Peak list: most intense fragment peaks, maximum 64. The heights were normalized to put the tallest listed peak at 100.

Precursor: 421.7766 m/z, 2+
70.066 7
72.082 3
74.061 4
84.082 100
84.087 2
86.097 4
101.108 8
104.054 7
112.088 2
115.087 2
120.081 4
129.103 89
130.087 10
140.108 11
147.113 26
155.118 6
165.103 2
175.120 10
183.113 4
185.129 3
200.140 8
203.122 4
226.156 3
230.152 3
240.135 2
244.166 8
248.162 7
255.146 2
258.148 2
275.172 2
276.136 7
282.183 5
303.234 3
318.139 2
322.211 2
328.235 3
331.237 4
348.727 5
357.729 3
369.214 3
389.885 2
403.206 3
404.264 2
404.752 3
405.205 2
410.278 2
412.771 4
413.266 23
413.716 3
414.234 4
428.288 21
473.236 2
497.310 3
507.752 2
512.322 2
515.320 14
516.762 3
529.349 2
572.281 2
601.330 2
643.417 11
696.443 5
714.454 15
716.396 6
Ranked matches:
- KASKPK[Propionyl]K: 45%
- KAKSPK[Propionyl]K: 45%
The peaks leave doubt about the order of one residue pair.
Precursor neutral mass: 841.539 Da
Ion assignments for the leading candidate:
ion	m/z
imm K-NH3	84.08
y(1)-H2O	129.10
y(1)	147.11
prec-NH3^2+	413.27
y(3)	428.29
y(6)	714.45
y(5)	643.42
y(1)-NH3	130.09
a(1)	101.11
b(2)	200.14
imm P	70.07
b(6)	696.44
b(6)^2+	348.73
prec-H2O^2+	412.77
y(2)	331.24
b(2)-NH3	183.11
internal-SKPK[Propionyl]	497.31
y(6)^2+	357.73
y(3)-H2O	410.28
y(5)^2+	322.21
b(5)	512.32

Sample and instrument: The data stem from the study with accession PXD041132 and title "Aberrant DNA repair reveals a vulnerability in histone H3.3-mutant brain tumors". The sample material stems from Homo sapiens. Conditions of this sample: strain: U2OS; material: cells (histone gel bands from total extract). The proteins had been digested by trypsin. Precursors were fragmented using HCD; instrument: Q Exactive HF.